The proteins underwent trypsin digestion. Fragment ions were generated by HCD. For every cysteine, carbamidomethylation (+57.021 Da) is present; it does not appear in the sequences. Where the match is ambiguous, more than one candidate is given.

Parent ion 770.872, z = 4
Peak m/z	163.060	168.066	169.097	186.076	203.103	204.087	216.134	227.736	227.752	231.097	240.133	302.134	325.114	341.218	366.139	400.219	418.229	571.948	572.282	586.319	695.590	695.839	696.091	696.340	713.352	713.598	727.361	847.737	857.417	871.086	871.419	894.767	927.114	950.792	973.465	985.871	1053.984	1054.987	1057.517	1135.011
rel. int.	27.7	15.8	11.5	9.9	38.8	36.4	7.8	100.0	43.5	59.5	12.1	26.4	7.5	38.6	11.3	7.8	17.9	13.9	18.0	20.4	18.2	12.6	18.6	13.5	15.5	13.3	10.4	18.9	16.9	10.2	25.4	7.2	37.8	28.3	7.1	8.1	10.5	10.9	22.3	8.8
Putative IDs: {"TEAPAAGPEAKSDAAPAASDSKPSSAEPAPSSK": "90%"}
Formula: C128H206N36O52 | Cleavages seen: 8 of 32 | Measured neutral mass: 3079.459 Da
Fragment ions: 418.229 = y4 | 586.319 = y6 | 1057.517 = y11 | 857.417 = y18 2+ | 571.948 = y18 3+ | 871.086 = y28 3+ | 894.767 = y29 3+ | 927.114 = y30 3+ | 695.590 = y30 4+ | 950.792 = y31 3+ | 713.352 = y31 4+ | 231.097 = b2 | 302.134 = b3 | 216.134 = y2-H2O | 400.219 = y4-H2O | 203.103 = a2 | 240.133 = int APA | 572.282 = y18 3+ M+1 | 695.839 = y30 4+ M+1 | 696.091 = y30 4+ M+2 | 696.340 = y30 4+ M+3 | 713.598 = y31 4+ M+1 | 871.419 = y28 3+ M+1